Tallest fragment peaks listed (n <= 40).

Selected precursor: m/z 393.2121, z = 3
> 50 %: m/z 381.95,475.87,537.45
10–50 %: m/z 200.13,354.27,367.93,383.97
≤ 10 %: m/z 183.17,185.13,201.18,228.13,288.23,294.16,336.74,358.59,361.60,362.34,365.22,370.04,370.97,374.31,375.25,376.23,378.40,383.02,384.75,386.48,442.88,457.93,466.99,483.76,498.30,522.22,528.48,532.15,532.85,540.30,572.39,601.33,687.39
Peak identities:
y2 +FK	294.16
y4 +VE	522.22
y6^2+ +GK	354.27
y8^2+ +NE	475.87
b2 +NI	228.13
b7^2+	378.40
b8^2+ +E	442.88
a2	200.13
Top hit: NINEGKVEFK
Certainty: 99%
Close rivals: n/a
Chemical formula: C52H84N14O17 | Theoretical neutral mass: 1176.6139 Da | Precursor neutral mass: 1176.614 Da

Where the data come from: Source organism: Clostridioides difficile 630. Proteins were cut into peptides with trypsin. Which instrument and fragmentation? LTQ Orbitrap Velos and CID. Expect fragment mass errors of up to 0.5 m/z.